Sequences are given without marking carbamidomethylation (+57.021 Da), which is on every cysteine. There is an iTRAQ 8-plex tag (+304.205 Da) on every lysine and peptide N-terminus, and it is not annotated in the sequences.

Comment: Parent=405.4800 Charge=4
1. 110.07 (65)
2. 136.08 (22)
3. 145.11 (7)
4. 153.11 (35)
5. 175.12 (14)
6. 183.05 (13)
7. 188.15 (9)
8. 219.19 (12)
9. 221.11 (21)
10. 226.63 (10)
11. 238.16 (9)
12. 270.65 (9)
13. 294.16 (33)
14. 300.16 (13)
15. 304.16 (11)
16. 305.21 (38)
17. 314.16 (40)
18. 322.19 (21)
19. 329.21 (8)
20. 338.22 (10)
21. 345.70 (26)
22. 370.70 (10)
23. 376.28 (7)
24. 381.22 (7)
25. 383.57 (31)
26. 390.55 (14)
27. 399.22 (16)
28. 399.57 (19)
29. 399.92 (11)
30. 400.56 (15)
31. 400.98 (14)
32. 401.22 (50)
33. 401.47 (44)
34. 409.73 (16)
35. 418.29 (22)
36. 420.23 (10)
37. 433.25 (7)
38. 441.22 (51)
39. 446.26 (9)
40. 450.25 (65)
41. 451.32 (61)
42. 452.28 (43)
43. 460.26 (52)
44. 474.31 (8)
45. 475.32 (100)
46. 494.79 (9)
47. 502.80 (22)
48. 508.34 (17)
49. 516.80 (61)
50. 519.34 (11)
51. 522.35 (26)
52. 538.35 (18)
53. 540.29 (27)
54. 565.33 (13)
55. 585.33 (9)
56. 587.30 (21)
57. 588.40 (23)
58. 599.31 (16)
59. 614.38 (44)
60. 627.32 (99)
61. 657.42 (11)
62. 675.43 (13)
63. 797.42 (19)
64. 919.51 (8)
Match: DRLETIHQFR (0.99)
Mods: only the fixed ones
Calculated mass: 1617.8894 Da
Matched intensity: 32%
Cleavages seen: 7 of 9
From protein: Dynein heavy chain, cytoplasmic (DHC1, B7GDZ2)
Organism: Phaeodactylum tricornutum
Stretches of unproven order: R2-E4
Fragment ions:
y3+ 450.25
imm. H 110.07
b6++ 516.80
b5++ 460.26
y6++ 401.22
whole tag 305.21
y4++ 294.16
y2+ 322.19
y4+ 587.30
b4++ 409.73
y9+++ 400.56
p-H2O++++ 400.98
b7+++ 390.55
y1+ 175.12
b1+ 420.23
b7++ 585.33
b5+ 919.51
b8+++ 433.25

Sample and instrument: Source species: Phaeodactylum tricornutum. Experimental condition: material: cells. Digestion was done with trypsin. The peptides were measured on LTQ Orbitrap Velos.